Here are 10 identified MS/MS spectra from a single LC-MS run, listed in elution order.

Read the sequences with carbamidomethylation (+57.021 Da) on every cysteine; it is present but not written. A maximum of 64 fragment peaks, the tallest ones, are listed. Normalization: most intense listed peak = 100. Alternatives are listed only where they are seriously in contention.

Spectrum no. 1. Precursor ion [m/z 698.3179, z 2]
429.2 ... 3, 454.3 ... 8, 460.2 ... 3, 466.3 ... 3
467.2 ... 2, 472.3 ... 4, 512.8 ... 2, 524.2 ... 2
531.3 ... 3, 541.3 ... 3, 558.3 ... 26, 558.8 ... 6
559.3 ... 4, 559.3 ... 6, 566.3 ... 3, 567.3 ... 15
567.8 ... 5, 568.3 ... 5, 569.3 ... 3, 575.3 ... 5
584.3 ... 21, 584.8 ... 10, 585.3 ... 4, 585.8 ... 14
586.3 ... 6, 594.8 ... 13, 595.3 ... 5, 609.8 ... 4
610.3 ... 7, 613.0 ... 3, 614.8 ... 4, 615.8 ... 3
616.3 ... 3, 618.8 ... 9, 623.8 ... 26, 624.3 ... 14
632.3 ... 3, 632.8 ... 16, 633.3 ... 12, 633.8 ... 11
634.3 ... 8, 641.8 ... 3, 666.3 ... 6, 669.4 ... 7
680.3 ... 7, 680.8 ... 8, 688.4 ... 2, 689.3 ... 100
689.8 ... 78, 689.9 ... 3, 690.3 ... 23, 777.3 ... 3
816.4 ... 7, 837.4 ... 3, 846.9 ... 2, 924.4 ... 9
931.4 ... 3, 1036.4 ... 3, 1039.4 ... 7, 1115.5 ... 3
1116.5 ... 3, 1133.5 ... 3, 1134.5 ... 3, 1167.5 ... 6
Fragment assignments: 837.4 -> y7; 924.4 -> y8 +S; 1039.4 -> y9 +D; 1167.5 -> y10 +K; 584.3 -> y10++; 472.3 -> b4; 816.4 -> b7 +SKE; 931.4 -> b8 +D; 1133.5 -> b10 +SD; 567.3 -> b10++; 632.8 -> b11++ +M; 454.3 -> b4-H2O; 541.3 -> b5-H2O; 669.4 -> b6-H2O; 1115.5 -> b10-H2O; 1116.5 -> b10-NH3; 531.3 -> a5; 689.3 -> precursor-H2O++
Peptide: EVKDSKEDSDML [very high]

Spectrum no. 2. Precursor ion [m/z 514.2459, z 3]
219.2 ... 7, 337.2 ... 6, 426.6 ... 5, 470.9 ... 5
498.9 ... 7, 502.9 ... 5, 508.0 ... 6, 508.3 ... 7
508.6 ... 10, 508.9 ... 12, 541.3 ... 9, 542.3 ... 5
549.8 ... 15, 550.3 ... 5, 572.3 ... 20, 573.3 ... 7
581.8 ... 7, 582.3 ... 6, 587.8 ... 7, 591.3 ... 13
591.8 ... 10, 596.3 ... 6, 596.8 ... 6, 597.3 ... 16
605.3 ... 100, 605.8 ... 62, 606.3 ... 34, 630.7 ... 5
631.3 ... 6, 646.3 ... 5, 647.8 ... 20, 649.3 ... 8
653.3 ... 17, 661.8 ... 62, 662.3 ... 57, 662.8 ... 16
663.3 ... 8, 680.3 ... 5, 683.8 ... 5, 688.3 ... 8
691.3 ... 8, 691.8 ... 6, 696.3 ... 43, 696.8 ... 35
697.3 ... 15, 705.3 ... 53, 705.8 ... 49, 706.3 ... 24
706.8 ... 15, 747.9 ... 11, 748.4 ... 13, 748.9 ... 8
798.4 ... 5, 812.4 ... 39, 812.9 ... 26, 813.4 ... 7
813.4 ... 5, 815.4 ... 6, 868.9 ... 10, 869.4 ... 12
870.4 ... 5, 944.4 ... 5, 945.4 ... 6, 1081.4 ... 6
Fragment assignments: 219.2 -> y2 +SL; 597.3 -> y5 +HQL; 572.3 -> b5; 815.4 -> b7 +EN; 944.4 -> b8 +E; 1081.4 -> b9 +H; 541.3 -> b9++; 605.3 -> b10++ +Q; 661.8 -> b11++ +L; 705.3 -> b12++ +S; 798.4 -> b7-NH3; 696.3 -> b12-H2O++; 508.6 -> precursor-H2O+++; 573.3 -> b5 iso1
Peptide: KVDNDENEHQLSL [very high]

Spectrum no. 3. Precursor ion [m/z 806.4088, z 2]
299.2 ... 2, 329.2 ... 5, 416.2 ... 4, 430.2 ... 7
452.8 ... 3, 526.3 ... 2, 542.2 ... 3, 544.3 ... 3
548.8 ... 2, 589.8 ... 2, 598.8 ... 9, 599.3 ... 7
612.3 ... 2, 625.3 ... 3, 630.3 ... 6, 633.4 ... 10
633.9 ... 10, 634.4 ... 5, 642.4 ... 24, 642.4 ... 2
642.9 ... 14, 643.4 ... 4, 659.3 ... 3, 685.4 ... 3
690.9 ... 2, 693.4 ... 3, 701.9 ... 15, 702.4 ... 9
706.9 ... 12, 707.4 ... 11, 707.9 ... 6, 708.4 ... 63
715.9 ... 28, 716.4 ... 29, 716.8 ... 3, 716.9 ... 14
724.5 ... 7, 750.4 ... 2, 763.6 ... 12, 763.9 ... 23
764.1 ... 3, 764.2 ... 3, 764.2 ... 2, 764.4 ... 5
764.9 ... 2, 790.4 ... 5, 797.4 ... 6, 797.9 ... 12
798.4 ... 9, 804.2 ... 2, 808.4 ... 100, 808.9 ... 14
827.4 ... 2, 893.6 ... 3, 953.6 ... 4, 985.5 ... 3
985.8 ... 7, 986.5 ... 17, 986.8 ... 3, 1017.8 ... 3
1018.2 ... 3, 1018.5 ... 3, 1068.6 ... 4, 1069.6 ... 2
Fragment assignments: 329.2 -> y2 +FY; 416.2 -> y3 +S; 544.3 -> y4 +Q; 659.3 -> y5 +D; 299.2 -> b3 +IKG; 625.3 -> b6 +GRI; 724.5 -> b7 +V; 953.6 -> b9 +ND; 1068.6 -> b10 +D; 598.8 -> b11++ +Q; 715.9 -> b13++ +SF; 526.3 -> y4-H2O; 707.4 -> b7-NH3; 642.4 -> b12++ or y5-NH3; 1069.6 -> b10 iso1
Peptide: IKGGRIVNDDQSFY [very high]

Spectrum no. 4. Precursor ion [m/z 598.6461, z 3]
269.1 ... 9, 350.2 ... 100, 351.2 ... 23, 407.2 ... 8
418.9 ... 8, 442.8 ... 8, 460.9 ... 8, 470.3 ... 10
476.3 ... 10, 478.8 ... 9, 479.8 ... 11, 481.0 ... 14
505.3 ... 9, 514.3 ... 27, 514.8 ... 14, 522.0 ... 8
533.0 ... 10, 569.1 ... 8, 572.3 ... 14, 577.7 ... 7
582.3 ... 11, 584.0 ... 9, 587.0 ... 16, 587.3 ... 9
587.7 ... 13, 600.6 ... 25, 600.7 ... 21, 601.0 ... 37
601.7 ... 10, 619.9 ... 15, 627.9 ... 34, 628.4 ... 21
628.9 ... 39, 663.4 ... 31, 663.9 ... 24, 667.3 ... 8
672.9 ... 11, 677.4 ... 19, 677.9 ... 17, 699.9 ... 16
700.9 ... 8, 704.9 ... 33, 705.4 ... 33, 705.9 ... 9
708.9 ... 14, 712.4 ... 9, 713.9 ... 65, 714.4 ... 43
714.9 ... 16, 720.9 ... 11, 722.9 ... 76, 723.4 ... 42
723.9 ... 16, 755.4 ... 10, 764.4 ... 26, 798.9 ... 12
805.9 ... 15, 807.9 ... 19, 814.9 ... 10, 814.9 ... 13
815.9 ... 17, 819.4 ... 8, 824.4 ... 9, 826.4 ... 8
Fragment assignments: 350.2 -> y3 +PSF; 478.8 -> b9++; 628.9 -> b12++ +ATQ; 722.9 -> b14++ +ST; 814.9 -> b16++ +PS; 663.4 -> b13-H2O++; 713.9 -> b14-H2O++; 514.3 -> b5 or b10++; 351.2 -> y3 iso1
Peptide: AGKKEIEVTATQSTPSF [high]

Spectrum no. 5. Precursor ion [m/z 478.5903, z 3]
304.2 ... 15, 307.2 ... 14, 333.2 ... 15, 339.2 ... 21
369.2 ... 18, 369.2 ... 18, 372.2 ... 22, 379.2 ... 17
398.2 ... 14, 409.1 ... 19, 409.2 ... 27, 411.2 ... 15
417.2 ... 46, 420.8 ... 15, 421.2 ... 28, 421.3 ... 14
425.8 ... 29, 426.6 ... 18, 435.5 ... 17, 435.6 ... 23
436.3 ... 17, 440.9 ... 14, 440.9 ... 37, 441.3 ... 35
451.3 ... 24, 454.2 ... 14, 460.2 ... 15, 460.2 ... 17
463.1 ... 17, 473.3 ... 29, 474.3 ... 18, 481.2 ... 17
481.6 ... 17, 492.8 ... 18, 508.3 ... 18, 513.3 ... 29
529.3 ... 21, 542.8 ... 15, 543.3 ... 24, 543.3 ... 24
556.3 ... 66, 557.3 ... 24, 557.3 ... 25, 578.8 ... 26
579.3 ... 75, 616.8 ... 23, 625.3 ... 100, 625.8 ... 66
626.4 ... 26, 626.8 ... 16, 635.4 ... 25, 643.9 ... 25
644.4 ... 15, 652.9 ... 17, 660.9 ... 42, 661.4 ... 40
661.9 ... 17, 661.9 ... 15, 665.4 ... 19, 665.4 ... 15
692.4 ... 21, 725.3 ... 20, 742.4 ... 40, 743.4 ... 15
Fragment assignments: 409.2 -> y3 +DKF; 556.3 -> y4 +F; 742.4 -> y5 +W; 625.3 -> y9++; 417.2 -> y9+++; 660.9 -> y10++ +A; 440.9 -> y10+++; 451.3 -> b4; 579.3 -> b5 +K; 692.4 -> b6 +I; 513.3 -> b8++ +WF; 304.2 -> b3-H2O; 557.3 -> y4 iso1; 743.4 -> y5 iso1
Peptide: LAHEKIWFDKF [very high]

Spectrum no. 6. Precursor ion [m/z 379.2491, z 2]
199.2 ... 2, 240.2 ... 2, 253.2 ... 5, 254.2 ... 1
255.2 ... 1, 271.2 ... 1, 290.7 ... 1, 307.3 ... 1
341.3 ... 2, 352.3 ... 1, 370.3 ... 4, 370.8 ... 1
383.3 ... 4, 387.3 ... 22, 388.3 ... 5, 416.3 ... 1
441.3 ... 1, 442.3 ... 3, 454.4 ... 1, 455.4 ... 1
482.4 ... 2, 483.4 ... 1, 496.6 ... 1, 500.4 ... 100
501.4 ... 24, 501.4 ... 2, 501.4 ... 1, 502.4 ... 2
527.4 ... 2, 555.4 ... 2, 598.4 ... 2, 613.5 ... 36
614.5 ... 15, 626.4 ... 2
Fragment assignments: 387.3 -> y3 +RVL; 500.4 -> y4 +I; 613.5 -> y5 +I; 482.4 -> y4-H2O; 598.4 -> a6; 388.3 -> y3 iso1; 501.4 -> y4 iso1; 614.5 -> y5 iso1
Peptide: GSIIRVL [very high]

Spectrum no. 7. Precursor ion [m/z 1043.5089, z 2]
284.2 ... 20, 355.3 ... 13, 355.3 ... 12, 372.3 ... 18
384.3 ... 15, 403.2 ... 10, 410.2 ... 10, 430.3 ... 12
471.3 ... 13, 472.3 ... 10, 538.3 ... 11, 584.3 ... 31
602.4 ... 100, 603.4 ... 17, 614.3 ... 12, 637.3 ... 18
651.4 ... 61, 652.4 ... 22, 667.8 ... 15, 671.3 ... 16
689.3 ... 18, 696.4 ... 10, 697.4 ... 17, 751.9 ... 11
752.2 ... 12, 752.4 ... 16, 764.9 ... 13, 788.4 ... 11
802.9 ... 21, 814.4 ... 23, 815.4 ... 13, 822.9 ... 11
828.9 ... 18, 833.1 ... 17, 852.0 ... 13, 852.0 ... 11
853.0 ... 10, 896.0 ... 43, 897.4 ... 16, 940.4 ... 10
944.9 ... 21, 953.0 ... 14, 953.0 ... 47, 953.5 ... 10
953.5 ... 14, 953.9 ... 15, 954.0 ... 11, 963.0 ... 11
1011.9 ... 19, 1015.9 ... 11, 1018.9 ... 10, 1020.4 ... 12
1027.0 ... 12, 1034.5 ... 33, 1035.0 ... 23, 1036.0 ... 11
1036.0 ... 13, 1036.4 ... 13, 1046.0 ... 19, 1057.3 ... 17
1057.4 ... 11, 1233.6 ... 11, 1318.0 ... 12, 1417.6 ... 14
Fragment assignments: 384.3 -> y3 +SDY; 584.3 -> y5 +SL; 697.4 -> y6 +I; 940.4 -> y8 +KD; 372.3 -> b4; 471.3 -> b5 +V; 602.4 -> b6 +M; 814.4 -> b8 +PD; 896.0 -> b17++; 953.0 -> b18++ +D; 284.2 -> b3-NH3; 355.3 -> b4-NH3; 671.3 -> a7; 1034.5 -> precursor-H2O++; 603.4 -> b6 iso1; 815.4 -> b8 iso1
Peptide: KATAVMPDGQFKDISLSDY [very high]

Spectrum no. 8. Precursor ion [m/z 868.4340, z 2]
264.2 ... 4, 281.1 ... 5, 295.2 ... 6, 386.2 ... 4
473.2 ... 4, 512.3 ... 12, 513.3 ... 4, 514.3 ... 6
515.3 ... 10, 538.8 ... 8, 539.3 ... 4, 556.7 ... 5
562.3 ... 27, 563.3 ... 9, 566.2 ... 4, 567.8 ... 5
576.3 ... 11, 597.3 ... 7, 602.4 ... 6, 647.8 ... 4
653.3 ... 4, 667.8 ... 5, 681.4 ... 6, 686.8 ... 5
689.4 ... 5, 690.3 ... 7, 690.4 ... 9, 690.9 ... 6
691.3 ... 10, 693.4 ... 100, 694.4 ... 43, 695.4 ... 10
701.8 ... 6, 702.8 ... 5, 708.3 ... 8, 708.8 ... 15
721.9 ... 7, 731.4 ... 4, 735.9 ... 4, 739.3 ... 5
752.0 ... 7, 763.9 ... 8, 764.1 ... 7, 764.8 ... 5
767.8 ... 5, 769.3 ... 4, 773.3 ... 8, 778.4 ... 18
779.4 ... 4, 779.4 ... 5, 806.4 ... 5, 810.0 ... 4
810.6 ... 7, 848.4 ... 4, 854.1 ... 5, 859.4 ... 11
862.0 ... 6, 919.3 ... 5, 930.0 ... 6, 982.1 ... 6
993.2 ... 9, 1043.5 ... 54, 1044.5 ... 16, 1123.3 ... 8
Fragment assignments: 295.2 -> y2 +LY; 693.4 -> y6; 806.4 -> y7 +L; 386.2 -> b4; 515.3 -> b5 +E; 1043.5 -> b10; 859.4 -> precursor-H2O++; 694.4 -> y6 iso1; 1044.5 -> b10 iso1
Peptide: ASAREASQELPPGFLY [high]

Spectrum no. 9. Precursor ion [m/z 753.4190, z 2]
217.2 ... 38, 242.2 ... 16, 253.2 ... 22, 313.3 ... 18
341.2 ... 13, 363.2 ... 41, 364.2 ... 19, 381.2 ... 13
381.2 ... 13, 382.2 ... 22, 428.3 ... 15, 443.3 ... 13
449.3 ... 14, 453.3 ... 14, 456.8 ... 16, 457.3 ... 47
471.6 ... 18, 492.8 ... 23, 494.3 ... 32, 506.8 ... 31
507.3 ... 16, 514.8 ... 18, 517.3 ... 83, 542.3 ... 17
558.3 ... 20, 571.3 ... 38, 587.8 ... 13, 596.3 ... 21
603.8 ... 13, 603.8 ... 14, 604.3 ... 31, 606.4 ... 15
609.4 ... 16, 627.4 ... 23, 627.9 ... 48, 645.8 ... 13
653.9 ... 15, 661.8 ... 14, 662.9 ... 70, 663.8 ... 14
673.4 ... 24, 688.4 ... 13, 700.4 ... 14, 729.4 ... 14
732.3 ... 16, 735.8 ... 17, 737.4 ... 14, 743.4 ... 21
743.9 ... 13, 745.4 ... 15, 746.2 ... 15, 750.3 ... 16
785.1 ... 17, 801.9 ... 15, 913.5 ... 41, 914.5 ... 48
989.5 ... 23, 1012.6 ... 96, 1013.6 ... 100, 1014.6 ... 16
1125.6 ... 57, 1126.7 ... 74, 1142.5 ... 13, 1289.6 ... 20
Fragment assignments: 253.2 -> y2 +AY; 381.2 -> y3 +Q; 494.3 -> y4 +I; 989.5 -> y9; 313.3 -> b3 +KAL; 517.3 -> b5 +GF; 743.4 -> b7 +PE; 913.5 -> b9 +GL; 457.3 -> b9++; 1012.6 -> b10 +V; 506.8 -> b10++; 1125.6 -> b11 +I; 627.4 -> b12++ +Q; 662.9 -> b13++ +A; 363.2 -> y3-H2O; 688.4 -> y6-H2O; 596.3 -> b6-H2O
Peptide: KALGFPEGLVIQAY [very high]

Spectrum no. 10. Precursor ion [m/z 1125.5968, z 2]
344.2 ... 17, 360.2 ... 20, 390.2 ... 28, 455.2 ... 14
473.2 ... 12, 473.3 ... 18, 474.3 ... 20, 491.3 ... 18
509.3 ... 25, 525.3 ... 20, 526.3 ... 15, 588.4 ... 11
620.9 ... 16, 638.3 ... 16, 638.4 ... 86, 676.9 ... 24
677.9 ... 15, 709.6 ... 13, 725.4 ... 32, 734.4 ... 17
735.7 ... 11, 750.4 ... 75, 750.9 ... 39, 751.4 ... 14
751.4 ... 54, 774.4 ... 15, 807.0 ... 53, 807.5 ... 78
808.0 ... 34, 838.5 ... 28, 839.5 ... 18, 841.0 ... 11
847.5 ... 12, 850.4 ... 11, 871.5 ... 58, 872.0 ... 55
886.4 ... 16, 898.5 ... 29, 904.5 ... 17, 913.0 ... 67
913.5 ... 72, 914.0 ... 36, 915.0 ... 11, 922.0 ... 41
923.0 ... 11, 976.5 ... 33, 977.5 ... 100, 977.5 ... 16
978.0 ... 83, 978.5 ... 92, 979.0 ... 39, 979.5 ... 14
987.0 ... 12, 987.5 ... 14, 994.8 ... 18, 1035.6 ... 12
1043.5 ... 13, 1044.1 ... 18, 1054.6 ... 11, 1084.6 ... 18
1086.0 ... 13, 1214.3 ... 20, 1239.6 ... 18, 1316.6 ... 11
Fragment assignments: 509.3 -> y4; 751.4 -> y6 +LE; 898.5 -> y7 +F; 525.3 -> b5; 725.4 -> b7 +IS; 838.5 -> b8 +I; 1054.6 -> b10 +TD; 1239.6 -> b12 +GQ; 390.2 -> y3-H2O; 491.3 -> y4-H2O; 734.4 -> y6-NH3; 638.3 -> y5 or b6; 839.5 -> b8 iso1
Peptide: IPTNVISITDGQIFLETELF [high]

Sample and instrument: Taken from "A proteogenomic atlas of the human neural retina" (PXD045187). The sample derives from Homo sapiens. Recorded for this sample: material: neural retina; clinical group: healthy (no visual impairment). Digest: chymotrypsin. MS/MS acquired on timsTOF Pro 2. MS2 resolution: low (0.5 m/z tolerance).